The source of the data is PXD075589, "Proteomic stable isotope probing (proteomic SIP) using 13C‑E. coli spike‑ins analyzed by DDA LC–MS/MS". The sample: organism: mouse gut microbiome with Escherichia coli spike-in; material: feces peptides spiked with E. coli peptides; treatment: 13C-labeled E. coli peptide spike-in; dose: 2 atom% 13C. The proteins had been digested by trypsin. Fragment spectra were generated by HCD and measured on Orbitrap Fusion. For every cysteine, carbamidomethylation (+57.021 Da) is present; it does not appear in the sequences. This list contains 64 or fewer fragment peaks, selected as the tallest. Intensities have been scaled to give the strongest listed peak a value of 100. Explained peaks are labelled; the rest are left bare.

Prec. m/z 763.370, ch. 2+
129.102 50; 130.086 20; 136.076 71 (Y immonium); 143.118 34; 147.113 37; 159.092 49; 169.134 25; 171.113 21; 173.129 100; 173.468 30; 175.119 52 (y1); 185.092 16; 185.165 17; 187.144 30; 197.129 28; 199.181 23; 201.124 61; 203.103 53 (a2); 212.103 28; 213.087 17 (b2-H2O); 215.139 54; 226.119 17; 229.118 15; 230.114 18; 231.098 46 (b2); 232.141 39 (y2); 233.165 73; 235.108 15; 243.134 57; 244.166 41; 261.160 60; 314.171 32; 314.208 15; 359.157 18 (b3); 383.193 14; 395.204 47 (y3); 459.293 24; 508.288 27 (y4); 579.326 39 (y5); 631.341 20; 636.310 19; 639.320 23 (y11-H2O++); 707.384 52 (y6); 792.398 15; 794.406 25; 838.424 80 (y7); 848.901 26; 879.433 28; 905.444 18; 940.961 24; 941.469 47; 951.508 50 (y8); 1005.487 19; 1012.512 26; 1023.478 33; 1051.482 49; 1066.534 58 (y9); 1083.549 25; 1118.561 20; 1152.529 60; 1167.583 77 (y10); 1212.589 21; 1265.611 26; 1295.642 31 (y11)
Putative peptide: TEQTDLMQALYGR
Confidence: 99%
PTMs: none | Formula: C64H104N18O23S | Explained intensity: 34% | Bonds covered: 11 of 12
Looks chimeric with: FLLTGDSGVFQADR [z=2] - b2 261.16, y5 636.31, y7 792.40, y8 879.43, y10 1051.48, y11 1152.53, y12 1265.61